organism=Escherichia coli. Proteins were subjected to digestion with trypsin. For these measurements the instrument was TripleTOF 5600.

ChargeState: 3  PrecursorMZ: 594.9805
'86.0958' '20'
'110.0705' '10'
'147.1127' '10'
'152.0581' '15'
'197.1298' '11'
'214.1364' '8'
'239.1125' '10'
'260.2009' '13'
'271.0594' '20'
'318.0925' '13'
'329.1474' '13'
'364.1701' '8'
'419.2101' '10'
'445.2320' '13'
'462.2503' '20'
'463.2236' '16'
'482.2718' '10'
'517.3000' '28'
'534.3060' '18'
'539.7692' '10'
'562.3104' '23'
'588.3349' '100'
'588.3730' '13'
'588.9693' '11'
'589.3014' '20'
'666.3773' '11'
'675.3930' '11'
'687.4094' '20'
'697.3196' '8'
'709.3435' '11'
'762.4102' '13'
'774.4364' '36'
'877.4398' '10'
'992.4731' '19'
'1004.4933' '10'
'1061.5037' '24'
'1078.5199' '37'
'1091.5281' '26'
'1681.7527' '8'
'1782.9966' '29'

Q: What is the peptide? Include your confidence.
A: QLTHVLSDDSVAEQLK
Confidence: 0.99
Could also be: none

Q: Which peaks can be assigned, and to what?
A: 147.1127 -> y1, 260.2009 -> y2, 517.3000 -> y4, 588.3349 -> y5, 687.4094 -> y6, 774.4364 -> y7, 445.2320 -> y8 2+, 1004.4933 -> y9, 1091.5281 -> y10, 462.2503 -> b4-H2O, 463.2236 -> b4-NH3, 675.3930 -> b6-NH3, 762.4102 -> b7-NH3, 877.4398 -> b8-NH3, 992.4731 -> b9-NH3, 1078.5199 -> b10-H2O, 539.7692 -> b10-H2O 2+, 588.9693 -> parent-H2O 3+, 589.3014 -> parent-NH3 3+, 239.1125 -> internal TH, 318.0925 -> internal SDD, 329.1474 -> internal AEQ, 86.0958 -> imm L/I, 110.0705 -> imm H

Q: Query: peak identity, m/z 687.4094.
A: For m/z 687.4094, the assignment is y6: the last 6 residues (VAEQLK), charge 1+.